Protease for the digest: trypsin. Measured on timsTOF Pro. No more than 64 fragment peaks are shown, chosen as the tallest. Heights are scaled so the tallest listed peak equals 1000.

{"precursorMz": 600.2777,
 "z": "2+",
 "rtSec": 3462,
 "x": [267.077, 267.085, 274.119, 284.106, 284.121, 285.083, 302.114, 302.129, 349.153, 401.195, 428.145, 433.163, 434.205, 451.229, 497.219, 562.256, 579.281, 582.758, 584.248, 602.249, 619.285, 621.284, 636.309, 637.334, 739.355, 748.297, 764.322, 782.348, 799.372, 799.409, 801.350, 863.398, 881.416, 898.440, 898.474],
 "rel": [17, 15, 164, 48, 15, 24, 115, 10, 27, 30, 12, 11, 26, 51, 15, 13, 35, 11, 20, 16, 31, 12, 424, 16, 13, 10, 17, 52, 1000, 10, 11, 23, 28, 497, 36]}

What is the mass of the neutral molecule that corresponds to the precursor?
1198.541 Da, obtained as 2 × (m/z − 1.00728).

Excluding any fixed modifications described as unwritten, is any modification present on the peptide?
No, there is none to report.

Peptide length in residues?
Residues: 9.

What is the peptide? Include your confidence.
DWVYGQFER
Certainty: almost certain

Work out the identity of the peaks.
274.119 (a2) | 302.114 (b2) | 349.153 (internal-YGQ) | 434.205 (y3-NH3) | 451.229 (y3) | 562.256 (y4-NH3) | 619.285 (y5-NH3) | 636.309 (y5) | 782.348 (y6-NH3) | 799.372 (y6) | 881.416 (y7-NH3) | 898.440 (y7)

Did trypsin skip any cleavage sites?
None.

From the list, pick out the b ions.
b2.

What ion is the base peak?
It is y6 at m/z 799.372: the last 6 residues (YGQFER), charge 1+.